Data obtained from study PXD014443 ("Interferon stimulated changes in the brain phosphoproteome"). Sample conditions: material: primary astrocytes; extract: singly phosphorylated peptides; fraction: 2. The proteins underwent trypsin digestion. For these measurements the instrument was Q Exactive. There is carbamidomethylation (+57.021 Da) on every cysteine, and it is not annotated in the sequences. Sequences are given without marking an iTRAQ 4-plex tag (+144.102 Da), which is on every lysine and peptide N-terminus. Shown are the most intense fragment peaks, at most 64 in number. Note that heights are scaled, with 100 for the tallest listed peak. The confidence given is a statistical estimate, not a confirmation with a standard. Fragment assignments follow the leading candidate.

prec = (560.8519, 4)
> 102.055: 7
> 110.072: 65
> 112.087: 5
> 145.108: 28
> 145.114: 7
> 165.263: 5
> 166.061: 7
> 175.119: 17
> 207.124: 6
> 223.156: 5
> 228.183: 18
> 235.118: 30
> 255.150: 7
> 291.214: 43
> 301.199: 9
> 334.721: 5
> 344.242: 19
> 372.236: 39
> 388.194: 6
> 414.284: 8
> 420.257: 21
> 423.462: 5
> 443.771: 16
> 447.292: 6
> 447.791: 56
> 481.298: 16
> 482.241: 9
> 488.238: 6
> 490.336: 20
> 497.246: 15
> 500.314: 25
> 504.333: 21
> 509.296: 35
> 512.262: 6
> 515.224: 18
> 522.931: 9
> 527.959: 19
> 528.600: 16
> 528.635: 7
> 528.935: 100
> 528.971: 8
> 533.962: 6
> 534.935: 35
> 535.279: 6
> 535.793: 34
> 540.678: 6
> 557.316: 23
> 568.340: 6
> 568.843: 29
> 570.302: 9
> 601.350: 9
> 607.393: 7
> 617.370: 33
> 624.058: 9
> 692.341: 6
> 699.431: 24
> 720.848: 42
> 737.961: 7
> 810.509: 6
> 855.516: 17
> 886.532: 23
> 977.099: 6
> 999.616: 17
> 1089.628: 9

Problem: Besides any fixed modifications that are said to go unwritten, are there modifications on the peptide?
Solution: No, nothing to report.

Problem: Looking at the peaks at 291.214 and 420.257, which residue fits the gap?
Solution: The peaks are 129.043 apart, matching glutamate (E) with residue mass 129.043.

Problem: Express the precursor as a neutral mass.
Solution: A neutral mass of 2239.378 Da follows from (m/z − 1.00728) × 4.

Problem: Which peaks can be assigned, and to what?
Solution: 102.055 immonium E | 110.072 immonium H | 145.108 tag ion | 207.124 internal PH-CO | 235.118 internal PH | 255.150 b4²⁺ | 291.214 y1 | 344.242 a3 | 372.236 b3 | 420.257 y2 | 443.771 y5²⁺ | 447.791 b6²⁺ | 481.298 a4 | 500.314 y6²⁺ | 504.333 b7²⁺ | 509.296 b4 | 557.316 y3 | 568.843 y7²⁺ | 617.370 y8²⁺ | 886.532 y5 | 999.616 y6

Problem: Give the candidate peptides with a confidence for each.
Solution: AGVHIKLPHLGKHEK
ID confidence: near certain
Could also be: none in contention

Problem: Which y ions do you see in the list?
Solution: y1, y2, y3, y5, y6, y7 and y8.

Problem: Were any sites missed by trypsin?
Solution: It contains 2, located after K6 and K12.